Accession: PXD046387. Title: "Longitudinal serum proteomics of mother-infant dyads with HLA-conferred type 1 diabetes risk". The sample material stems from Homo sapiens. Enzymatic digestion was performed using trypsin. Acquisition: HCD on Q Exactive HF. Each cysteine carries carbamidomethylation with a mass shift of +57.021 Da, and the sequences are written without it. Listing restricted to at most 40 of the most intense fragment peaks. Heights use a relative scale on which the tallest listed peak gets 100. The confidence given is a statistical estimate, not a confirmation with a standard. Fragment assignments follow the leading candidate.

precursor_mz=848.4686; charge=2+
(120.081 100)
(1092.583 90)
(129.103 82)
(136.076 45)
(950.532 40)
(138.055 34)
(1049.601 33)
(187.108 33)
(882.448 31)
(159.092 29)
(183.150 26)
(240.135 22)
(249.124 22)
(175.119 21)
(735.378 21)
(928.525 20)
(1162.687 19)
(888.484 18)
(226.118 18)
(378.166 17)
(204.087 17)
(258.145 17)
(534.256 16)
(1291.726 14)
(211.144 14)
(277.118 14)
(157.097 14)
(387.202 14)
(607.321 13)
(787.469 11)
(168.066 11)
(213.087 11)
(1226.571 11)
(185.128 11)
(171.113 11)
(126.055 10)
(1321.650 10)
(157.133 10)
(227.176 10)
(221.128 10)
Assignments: y1+ = 175.12; y6+ = 787.47; y7+ = 950.53; y8+ = 1049.60; y9+ = 1162.69; y10+ = 1291.73; b1+ = 157.10; b2+ = 258.15; b4+ = 534.26; b2-H2O+ = 240.14; b3-H2O+ = 387.20; a1+ = 129.10; internal TF-CO = 221.13; internal LL = 227.18; internal TF = 249.12; internal FE = 277.12; internal TFE = 378.17; imm F = 120.08; imm Y = 136.08
Top candidate: [Carbamyl]-ITFELVYEELLKR
Estimated confidence: highly likely
Mass error: -1.0 ppm
Share of listed intensity explained: 54%
Bonds covered: 8 of 12
From protein: Inter-alpha-trypsin inhibitor heavy chain H4 (ITIH4, Q14624)
Protein's organism: Homo sapiens
Precursor neutral mass: 1694.923 Da